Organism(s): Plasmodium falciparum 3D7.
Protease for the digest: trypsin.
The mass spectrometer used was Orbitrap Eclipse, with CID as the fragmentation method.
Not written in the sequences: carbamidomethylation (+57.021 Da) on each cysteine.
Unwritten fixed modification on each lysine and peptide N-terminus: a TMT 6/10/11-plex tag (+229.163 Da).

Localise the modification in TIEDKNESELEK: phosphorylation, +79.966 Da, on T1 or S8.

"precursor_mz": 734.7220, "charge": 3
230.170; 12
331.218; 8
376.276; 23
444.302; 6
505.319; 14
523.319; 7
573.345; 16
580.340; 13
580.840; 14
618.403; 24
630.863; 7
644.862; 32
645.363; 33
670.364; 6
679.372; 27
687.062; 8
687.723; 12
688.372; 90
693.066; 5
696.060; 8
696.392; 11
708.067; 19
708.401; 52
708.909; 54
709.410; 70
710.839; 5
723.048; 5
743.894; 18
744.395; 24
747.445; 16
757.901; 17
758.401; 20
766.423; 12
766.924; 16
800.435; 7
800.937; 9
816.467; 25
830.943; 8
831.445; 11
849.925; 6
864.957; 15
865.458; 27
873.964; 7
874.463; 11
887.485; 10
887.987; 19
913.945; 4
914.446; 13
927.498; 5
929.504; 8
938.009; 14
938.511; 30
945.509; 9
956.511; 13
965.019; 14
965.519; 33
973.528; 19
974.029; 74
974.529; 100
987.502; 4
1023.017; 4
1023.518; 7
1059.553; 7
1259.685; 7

The signal assigned to b7^2+ at 644.862, b4 at 688.372 and y8^2+ at 757.901 is compatible with S8 and not with T1. Modification site S8, peptide TIEDKNES[Phospho]ELEK.

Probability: 0.99
Assigned peaks: 376.276 y1, 505.319 y2, 618.403 y3, 747.445 y4, 914.446 y5, 757.901 y8^2+, 331.218 b1, 444.302 b2, 573.345 b3, 688.372 b4, 523.319 b5^2+, 580.340 b6^2+, 644.862 b7^2+, 913.945 b11^2+, 816.467 y5-98, 945.509 y6-98, 1059.553 y7-98, 708.909 y8-98^2+, 766.423 y9-98^2+, 830.943 y10-98^2+, 887.485 y11-98^2+, 670.364 b4-18, 679.372 b8-98^2+, 743.894 b9-98^2+, 800.435 b10-98^2+, 864.957 b11-98^2+, 230.170 cleaved tag, 580.840 b6^2+ iso1, 645.363 b7^2+ iso1, 709.410 y8-98^2+ iso1, 744.395 b9-98^2+ iso1, 758.401 y8^2+ iso1, 766.924 y9-98^2+ iso1, 800.937 b10-98^2+ iso1, 831.445 y10-98^2+ iso1, 865.458 b11-98^2+ iso1, 887.987 y11-98^2+ iso1